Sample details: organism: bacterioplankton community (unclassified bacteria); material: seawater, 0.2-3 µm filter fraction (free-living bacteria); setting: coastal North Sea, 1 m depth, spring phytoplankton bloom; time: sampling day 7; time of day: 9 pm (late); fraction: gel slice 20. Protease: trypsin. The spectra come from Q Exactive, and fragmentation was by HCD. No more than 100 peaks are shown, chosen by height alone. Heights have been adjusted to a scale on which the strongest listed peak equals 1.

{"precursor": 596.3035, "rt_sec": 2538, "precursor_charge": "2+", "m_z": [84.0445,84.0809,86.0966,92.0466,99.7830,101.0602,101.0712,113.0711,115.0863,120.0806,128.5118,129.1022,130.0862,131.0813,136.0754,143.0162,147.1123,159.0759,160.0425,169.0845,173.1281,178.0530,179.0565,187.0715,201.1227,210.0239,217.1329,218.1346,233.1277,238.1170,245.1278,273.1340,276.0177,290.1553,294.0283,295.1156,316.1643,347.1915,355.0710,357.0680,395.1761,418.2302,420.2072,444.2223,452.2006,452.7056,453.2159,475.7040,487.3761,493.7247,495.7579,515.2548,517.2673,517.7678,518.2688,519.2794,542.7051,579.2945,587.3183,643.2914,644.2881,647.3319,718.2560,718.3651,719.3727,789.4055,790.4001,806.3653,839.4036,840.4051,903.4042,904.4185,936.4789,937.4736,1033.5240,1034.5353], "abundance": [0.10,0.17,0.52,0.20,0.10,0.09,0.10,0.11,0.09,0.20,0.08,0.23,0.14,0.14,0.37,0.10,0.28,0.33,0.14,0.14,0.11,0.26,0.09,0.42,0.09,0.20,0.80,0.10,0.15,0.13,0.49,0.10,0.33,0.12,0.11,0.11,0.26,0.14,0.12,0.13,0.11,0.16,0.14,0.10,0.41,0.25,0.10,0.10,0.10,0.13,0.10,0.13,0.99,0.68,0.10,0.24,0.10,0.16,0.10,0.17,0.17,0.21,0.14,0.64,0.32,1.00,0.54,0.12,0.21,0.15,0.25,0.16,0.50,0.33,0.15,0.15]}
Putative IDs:
1. GTPFAAQTAAEK: 0.99
Precursor error: -0.6 ppm | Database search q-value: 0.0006 | Observed mass: 1190.592 Da
What each peak is:
84.04 immonium E-H2O
84.08 immonium K-NH3
101.07 immonium Q
120.08 immonium F
129.10 y1-H2O
130.09 y1-NH3
131.08 a2
147.11 y1
159.08 b2
238.12 b3-H2O
316.16 internal-PFA
347.19 y3
418.23 y4
517.27 y10 2+
517.77 y10 2+ isotope
518.27 y10 2+ 2nd isotope
519.28 y5
647.33 y6
718.37 y7
719.37 y7 isotope
789.41 y8
936.48 y9
1033.52 y10
1034.54 y10 isotope